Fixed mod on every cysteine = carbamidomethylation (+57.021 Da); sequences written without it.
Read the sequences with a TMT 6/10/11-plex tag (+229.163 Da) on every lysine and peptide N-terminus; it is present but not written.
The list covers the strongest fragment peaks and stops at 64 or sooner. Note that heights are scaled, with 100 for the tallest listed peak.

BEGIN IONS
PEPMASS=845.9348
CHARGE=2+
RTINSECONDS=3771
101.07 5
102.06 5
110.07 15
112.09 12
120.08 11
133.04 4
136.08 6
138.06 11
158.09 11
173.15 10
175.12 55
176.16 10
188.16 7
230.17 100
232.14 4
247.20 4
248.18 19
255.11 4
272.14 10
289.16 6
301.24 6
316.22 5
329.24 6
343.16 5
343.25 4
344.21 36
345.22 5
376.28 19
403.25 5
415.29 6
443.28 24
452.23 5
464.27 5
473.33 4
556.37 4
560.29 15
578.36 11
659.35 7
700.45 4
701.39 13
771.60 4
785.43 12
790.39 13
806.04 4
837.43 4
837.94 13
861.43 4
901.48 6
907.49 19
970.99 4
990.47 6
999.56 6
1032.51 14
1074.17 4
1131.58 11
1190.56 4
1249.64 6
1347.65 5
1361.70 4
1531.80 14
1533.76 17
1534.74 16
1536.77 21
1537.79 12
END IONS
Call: NSEVMAELNEVAR
How sure: 0.99
Mods: only the fixed ones; Elemental formula: C67[13C]4H120N19[15N]O25S; Calculated mass: 1689.8559 Da; Explained intensity: 47%; Cleavages seen: 8 of 12; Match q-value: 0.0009; Protein match: Interferon regulatory factor 2 binding protein 1 (IRF2BP1, I3KXW5); Organism: Oreochromis niloticus; Residues whose order the peaks leave open: S2-E3, L8-E10, V11-A12
Identified fragments: E immonium at 102.06, R-NH3 immonium at 112.09, y1-NH3+ at 158.09, y1+ at 175.12, tag ion at 230.17, a1+ at 316.22, int. NEV at 343.16, b1+ at 344.21, y3+ at 345.22, a2+ at 403.25, b3+ at 560.29, b4+ at 659.35, y6+ at 701.39, b5+ at 790.39, p-NH3++ at 837.43, b6+ at 861.43, y8+ at 901.48, b7+ at 990.47, y9+ at 1032.51, y10+ at 1131.58, y12+ at 1347.65

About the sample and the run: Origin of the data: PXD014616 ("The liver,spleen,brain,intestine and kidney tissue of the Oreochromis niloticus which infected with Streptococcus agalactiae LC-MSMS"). The sample was taken from Oreochromis niloticus niloticus. Recorded for this sample: fraction: 5. Enzymatic digestion was performed using trypsin. Precursors were fragmented using HCD; instrument: Q Exactive.